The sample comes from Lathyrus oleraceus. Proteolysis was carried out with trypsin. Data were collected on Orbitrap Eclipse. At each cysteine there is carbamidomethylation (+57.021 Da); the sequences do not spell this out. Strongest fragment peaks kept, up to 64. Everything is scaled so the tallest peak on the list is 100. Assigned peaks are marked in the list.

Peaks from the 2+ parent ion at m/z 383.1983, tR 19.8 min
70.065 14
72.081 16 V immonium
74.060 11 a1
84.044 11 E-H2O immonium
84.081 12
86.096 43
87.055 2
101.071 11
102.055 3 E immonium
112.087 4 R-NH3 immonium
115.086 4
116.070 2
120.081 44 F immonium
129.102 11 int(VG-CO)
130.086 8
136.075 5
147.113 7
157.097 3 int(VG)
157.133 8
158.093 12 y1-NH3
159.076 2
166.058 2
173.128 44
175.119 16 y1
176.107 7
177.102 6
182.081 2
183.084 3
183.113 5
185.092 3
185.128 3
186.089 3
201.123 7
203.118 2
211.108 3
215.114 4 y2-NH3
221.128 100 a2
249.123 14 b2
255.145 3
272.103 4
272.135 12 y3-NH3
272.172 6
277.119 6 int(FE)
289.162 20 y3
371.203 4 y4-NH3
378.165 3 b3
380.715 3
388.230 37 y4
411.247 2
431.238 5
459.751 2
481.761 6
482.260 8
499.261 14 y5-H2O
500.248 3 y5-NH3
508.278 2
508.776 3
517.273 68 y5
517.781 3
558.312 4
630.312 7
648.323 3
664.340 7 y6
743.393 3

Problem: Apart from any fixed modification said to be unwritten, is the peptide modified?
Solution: Negative.

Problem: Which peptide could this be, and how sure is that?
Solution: TFEVGGR, confident